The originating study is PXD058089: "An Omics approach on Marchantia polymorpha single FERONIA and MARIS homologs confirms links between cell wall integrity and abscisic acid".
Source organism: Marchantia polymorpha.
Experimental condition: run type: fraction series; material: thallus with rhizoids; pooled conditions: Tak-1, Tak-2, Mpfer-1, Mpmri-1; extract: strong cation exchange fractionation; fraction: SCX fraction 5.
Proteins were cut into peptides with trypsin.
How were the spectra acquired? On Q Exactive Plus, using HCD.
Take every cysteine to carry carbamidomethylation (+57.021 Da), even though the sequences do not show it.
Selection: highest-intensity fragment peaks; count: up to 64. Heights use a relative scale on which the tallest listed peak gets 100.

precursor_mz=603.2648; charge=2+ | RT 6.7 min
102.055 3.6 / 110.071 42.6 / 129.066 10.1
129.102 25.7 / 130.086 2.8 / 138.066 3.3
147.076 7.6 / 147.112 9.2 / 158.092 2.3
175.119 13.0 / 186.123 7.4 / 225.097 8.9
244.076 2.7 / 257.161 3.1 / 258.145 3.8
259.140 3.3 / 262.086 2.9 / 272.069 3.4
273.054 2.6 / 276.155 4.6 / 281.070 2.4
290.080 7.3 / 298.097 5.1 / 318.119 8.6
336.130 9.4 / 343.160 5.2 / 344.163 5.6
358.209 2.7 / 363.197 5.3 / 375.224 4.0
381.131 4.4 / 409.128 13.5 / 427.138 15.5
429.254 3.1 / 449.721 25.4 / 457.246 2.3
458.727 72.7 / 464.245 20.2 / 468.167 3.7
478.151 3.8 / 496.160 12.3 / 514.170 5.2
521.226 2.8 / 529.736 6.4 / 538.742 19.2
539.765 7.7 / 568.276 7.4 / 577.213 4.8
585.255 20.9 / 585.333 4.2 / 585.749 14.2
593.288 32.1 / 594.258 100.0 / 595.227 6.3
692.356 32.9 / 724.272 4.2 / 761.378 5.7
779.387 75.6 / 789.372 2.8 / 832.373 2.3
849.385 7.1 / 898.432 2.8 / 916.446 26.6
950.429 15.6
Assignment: ECHSVETSTR
Match confidence: 99%
PTMs: only the fixed ones | Precursor mass error: +0.7 ppm | Share of listed intensity explained: 72% | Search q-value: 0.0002 | Observed mass: 1204.515 Da | Residues the ladder does not order: S8-T9
Peak assignments: 102.055 is a1, 110.071 is H immonium, 158.092 is y1-NH3, 175.119 is y1, 225.097 is int. HS, 259.140 is y2-NH3, 262.086 is a2, 272.069 is b2-H2O, 290.080 is b2, 298.097 is int. CH, 363.197 is y3, 409.128 is b3-H2O, 427.138 is b3, 449.721 is y8-H2O++, 458.727 is y8++, 464.245 is y4, 496.160 is b4-H2O, 514.170 is b4, 529.736 is y9-H2O++, 538.742 is y9++, 593.288 is y5, 594.258 is precursor-H2O++, 595.227 is b5-H2O, 692.356 is y6, 724.272 is b6-H2O, 761.378 is y7-H2O, 779.387 is y7, 898.432 is y8-H2O, 916.446 is y8